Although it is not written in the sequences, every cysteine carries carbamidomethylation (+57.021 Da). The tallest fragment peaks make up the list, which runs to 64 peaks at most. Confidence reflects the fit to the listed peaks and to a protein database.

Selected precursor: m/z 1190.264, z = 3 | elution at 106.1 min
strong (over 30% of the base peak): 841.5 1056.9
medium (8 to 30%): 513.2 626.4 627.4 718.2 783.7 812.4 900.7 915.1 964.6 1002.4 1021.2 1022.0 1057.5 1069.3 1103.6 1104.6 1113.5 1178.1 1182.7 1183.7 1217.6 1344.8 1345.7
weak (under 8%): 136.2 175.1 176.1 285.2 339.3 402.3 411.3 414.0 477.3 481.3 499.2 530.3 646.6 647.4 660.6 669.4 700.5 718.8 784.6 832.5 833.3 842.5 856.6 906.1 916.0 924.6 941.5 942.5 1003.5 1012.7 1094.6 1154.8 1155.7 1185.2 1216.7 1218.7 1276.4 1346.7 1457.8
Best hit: RGAEVLWEQLHDMDFVNALGALTGNMAVQQVR (near certain, 99%)
PTMs: none | Chemical formula: C155H246N46O47S2 | Intensity explained: 45% | Bond coverage: 21 of 31 | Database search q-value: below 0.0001 | Residues the ladder does not order: R1-A3, D14-N17, G20-A21, G24-M26, A27-V28, Q30-V31
What each peak is: y1 at 175.1, b3 at 285.2, y3 at 402.3, b4 at 414.0, b5 at 513.2, y4 at 530.3, b6 at 626.4, b11++ at 660.6, y6 at 700.5, b12++ at 718.2, b13++ at 783.7, b7 at 812.4, b8-NH3 at 924.6, b8 at 941.5, y9 at 1002.4, y9 M+1 at 1003.5, b17++ at 1021.2, b18++ or b29+++ at 1056.9, b9 at 1069.3, y10 at 1103.6, y10 M+1 at 1104.6, b19++ or y30-H2O+++ at 1113.5, b10 at 1182.7, b10 M+1 at 1183.7, y22-H2O++ at 1185.2, y11 at 1216.7, y13 at 1344.8, y14 at 1457.8

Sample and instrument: The sample originates from Mycolicibacterium smegmatis. The sample: material: whole cells; medium: Middlebrook 7H9; time: mid-exponential phase (OD600 0.8); genotype: wild type. The enzyme used for digestion was trypsin. Data were collected on Orbitrap Fusion. The fragment scans are low resolution (about ±0.5 m/z).